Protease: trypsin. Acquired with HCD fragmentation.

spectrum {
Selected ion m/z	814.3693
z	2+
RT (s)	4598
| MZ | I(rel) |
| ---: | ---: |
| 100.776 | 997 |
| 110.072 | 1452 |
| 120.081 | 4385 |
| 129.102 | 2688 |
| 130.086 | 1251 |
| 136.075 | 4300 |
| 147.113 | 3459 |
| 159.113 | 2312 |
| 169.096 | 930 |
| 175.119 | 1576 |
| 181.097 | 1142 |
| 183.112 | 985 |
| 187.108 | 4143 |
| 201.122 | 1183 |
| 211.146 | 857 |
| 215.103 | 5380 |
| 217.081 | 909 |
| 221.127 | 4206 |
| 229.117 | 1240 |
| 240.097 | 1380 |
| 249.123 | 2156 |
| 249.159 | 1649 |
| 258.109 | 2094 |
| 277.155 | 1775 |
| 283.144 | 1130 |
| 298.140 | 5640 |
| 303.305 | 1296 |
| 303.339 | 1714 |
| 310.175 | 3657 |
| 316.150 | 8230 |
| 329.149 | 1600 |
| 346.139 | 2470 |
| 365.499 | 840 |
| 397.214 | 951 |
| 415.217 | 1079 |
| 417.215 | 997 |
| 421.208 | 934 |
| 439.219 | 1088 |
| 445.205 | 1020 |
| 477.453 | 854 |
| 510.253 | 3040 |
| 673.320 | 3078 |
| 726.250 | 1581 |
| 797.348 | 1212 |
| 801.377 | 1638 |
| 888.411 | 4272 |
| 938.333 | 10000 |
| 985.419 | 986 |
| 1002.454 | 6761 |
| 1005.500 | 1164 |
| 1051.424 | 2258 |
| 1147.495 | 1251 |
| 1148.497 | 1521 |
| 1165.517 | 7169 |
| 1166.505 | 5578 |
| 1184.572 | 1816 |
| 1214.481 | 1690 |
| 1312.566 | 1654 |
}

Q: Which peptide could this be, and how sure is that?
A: VDTFYNSQYAEYK
Probability correct: 0.99

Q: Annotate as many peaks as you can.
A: 120.081 [immonium F], 129.102 [y1-H2O+], 130.086 [y1-NH3+], 136.075 [immonium Y], 147.113 [y1+], 187.108 [a2+], 215.103 [b2+], 217.081 [int(DT)], 221.127 [int(TF-CO)], 249.123 [int(TF)], 298.140 [b3-H2O+], 310.175 [y2+], 316.150 [b3+], 421.208 [y3-H2O+], 439.219 [y3+], 445.205 [b4-H2O+], 510.253 [y4+], 673.320 [y5+], 801.377 [y6+], 888.411 [y7+], 985.419 [y8-NH3+], 1002.454 [y8+], 1148.497 [y9-NH3+], 1165.517 [y9+]

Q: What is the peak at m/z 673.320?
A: It is y5+ at m/z 673.320: the last 5 residues (YAEYK), charge 1+.

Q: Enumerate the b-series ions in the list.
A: b2 and b3.